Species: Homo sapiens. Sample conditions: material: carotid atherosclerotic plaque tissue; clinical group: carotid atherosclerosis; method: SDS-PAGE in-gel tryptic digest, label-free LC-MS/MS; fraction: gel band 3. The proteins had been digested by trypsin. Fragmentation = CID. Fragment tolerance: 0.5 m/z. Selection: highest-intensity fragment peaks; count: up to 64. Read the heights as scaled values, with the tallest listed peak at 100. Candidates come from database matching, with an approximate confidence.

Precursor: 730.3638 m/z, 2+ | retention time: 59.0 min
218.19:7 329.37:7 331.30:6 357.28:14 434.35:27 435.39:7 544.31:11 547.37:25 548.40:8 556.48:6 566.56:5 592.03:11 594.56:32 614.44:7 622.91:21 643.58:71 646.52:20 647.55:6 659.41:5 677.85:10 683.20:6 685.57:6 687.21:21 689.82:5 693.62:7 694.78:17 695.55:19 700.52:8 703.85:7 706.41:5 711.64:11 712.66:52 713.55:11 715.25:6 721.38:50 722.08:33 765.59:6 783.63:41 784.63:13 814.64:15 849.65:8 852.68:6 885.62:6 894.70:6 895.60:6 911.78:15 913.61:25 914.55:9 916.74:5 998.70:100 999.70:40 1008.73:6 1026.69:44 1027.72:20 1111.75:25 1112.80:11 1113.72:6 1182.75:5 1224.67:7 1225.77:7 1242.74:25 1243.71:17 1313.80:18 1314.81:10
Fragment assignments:
- 218.19: y_2 +AK
- 434.35: y_4 +SE
- 547.37: y_5 +I
- 646.52: y_6 +V
- 783.63: y_7 +H
- 911.78: y_8 +Q
- 998.70: y_9 +S
- 1111.75: y_10 +I
- 556.48: y_10(2+)
- 643.58: y_11(2+) +C[+71.0371]
- 687.21: y_12(2+) +S
- 814.64: b_7
- 913.61: b_8 +V
- 1026.69: b_9 +I
- 1113.72: b_10 +S
- 1242.74: b_11 +E
- 1313.80: b_12 +A
- 329.37: y_3-H2O
- 765.59: y_7-H2O
- 894.70: y_8-NH3
- 331.30: b_3-H2O
- 659.41: b_6-H2O
- 895.60: b_8-H2O
- 1008.73: b_9-H2O
- 1224.67: b_11-H2O
- 885.62: a_8
- 721.38: prec-H2O(2+)
- 435.39: y_4 isotope
- 548.40: y_5 isotope
- 647.55: y_6 isotope
- 784.63: y_7 isotope
- 914.55: b_8 isotope
- 999.70: y_9 isotope
- 1027.72: b_9 isotope
- 1112.80: y_10 isotope
- 1243.71: b_11 isotope
- 1314.81: b_12 isotope
Peptide matches:
  SSC[+71.0371]ISQHVISEAK (prob. 0.75)
Neutral mass: 1458.713 Da